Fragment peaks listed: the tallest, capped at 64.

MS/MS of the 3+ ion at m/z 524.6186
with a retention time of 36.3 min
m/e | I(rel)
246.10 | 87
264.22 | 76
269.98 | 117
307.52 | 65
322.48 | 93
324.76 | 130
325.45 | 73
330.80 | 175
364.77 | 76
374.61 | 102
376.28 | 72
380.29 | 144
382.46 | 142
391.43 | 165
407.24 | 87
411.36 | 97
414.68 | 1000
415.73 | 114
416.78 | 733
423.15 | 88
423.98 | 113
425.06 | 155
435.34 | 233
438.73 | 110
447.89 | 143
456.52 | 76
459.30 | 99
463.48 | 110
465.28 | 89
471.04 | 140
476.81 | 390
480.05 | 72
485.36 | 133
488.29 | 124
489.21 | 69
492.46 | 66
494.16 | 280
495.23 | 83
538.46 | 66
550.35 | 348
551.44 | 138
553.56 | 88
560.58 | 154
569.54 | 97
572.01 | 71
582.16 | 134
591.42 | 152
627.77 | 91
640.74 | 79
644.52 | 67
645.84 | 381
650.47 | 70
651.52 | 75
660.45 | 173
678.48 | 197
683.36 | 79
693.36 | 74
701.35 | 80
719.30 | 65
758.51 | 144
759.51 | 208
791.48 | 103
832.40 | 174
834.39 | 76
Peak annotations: 264.22 b3-H2O; 269.98 b5++; 391.43 b7++; 435.34 y3; 447.89 b8++; 476.81 y11+++; 538.46 b5; 550.35 y4; 551.44 y4 iso1; 569.54 b10++; 582.16 y9++; 645.84 y10++; 678.48 y5; 791.48 y6
Sequence: GSHKKQDLQDLFR
Confidence: 99%
Next best: none
Error: +7.9 ppm | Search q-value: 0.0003 | Source protein: Carnitine O-palmitoyltransferase 1, muscle isoform (Cpt1b, Q924X2) | Protein positions: 622-634 | Precursor neutral mass: 1570.834 Da | Order taken from the database: G1-S2, Q6-D7, L11-R13

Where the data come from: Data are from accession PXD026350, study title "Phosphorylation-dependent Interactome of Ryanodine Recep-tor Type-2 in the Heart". The sample analysed here came from Mus musculus. Sample details: material: heart ventricle lysate. The digest was prepared with trypsin. Mass spectrometer: LTQ Orbitrap Discovery. Fragmentation method: CID. Fragment tolerance: 0.5 m/z.